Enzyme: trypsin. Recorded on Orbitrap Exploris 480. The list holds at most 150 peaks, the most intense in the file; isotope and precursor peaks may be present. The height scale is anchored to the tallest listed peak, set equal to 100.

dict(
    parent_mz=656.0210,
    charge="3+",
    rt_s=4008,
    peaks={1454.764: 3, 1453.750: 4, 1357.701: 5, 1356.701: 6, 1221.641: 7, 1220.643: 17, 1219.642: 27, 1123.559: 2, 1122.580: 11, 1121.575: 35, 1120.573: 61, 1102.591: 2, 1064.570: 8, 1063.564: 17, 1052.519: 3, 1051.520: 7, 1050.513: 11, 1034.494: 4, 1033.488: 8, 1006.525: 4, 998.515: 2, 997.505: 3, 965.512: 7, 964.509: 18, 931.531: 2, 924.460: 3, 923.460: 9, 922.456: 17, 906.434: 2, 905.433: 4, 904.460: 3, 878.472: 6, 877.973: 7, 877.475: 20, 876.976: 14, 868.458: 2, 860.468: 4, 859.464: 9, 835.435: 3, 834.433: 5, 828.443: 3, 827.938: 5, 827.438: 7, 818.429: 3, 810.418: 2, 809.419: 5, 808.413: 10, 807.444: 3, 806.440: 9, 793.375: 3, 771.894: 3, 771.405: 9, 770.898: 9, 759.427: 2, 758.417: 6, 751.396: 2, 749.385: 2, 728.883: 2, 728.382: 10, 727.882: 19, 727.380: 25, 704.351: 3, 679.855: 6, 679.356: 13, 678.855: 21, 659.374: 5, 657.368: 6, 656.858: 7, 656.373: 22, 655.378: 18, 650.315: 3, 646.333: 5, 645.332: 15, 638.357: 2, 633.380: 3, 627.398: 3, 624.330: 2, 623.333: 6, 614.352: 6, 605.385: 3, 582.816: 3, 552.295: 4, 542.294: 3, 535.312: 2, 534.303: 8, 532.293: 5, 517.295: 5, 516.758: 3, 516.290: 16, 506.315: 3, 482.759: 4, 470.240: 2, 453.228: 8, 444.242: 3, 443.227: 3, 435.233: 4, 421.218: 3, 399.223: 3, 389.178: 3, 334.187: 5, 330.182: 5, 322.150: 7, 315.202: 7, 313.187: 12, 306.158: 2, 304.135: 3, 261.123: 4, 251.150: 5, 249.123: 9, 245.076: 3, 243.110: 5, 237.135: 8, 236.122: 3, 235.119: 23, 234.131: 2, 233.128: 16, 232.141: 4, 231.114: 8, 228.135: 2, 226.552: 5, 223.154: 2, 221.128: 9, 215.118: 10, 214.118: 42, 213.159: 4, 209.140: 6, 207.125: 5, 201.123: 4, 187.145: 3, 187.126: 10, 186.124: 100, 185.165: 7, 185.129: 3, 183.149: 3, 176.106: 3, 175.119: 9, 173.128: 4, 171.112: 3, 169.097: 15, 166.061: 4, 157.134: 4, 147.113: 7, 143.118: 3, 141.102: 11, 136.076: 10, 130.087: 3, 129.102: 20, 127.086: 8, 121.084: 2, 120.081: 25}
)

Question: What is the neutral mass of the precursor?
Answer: By the relation M = (m/z − 1.00728) × 3, M is 1965.041 Da.

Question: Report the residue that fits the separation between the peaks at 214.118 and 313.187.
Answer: Here the gap is 99.069, a match for valine (V) with its residue mass of 99.068.

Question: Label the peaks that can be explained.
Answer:
175.12 y1 +R
232.14 y2 +G
516.29 y5 +GQV
645.33 y6 +E
758.42 y7 +I
859.46 y8 +T
1006.53 y9 +F
1120.57 y11 +GG
1219.64 y12 +V
1356.70 y13 +H
678.86 y13^2+
1453.75 y14 +P
727.38 y14^2+
770.90 y15^2+ +S
827.44 y16^2+ +I
876.98 y17^2+ +V
214.12 b2 +NV
313.19 b3 +V
818.43 b16^2+
868.46 y17-NH3^2+
186.12 a2
173.13 int(IS-CO)
185.17 int(VI-CO)
201.12 int(IS)
207.13 int(PH-CO)
209.14 int(HV-CO)
213.16 int(VI)
221.13 int(FT-CO)
228.14 int(QV)
231.11 int(FT-H2O)
235.12 int(PH)
237.14 int(HV)
249.12 int(FT)
322.15 int(SPH)
334.19 int(PHV)
421.22 int(SPHV)
435.23 int(ISPH)
120.08 immonium F
121.08 immonium F iso1
187.13 a2 iso1
236.12 int(PH) iso1
517.30 y5 iso1
646.33 y6 iso1
679.36 y13^2+ iso1
679.86 y13^2+ iso2
727.88 y14^2+ iso1
728.38 y14^2+ iso2
728.88 y14^2+ iso3
771.41 y15^2+ iso1
827.94 y16^2+ iso1
828.44 y16^2+ iso2
860.47 y8 iso1
877.48 y17^2+ iso1
877.97 y17^2+ iso2
878.47 y17^2+ iso3
1121.58 y11 iso1
1122.58 y11 iso2
1220.64 y12 iso1
1221.64 y12 iso2
1357.70 y13 iso1
1454.76 y14 iso1

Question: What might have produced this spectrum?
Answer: NVVISPHVGGFTIEGQVGR
Confidence: confident
Other contenders: none

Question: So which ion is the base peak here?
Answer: m/z 186.124 is a2: the first 2 residues (NV), charge 1+, minus CO.

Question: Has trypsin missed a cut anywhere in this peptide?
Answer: None present.